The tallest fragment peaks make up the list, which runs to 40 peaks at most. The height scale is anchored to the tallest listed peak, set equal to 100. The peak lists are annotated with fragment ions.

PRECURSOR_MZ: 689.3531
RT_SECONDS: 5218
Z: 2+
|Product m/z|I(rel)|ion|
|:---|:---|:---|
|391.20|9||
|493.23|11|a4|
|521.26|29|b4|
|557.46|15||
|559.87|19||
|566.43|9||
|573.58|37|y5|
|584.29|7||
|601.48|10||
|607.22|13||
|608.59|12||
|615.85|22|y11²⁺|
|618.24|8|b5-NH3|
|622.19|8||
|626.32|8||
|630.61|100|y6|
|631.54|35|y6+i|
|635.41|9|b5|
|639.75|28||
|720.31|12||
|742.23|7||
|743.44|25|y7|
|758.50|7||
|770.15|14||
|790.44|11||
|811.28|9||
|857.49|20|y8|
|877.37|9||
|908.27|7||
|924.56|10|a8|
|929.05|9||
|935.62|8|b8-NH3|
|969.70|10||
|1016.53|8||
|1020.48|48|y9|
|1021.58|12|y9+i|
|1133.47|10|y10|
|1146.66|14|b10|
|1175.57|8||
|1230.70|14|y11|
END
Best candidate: FPLYNLGFGHNV
Confidence in the match: 99%
Calculated monoisotopic mass: 1376.6877 Da | Mass error: +2.8 ppm | Explained intensity: 62% | Cleavages seen: 8 of 11 | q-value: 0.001 | Precursor neutral mass: 1376.692 Da | Peptide ends: one end was not made by the enzyme | Order not shown by the fragments: F8-H10, N11-V12

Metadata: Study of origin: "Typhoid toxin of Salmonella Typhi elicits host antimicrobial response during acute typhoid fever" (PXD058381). The sample originates from Homo sapiens. Sample details: material: blood plasma, immunodepleted of 14 abundant proteins. Digestion was done with trypsin. Spectra from LTQ Orbitrap Elite, fragmentation method CID. MS2 resolution: low (0.5 m/z tolerance).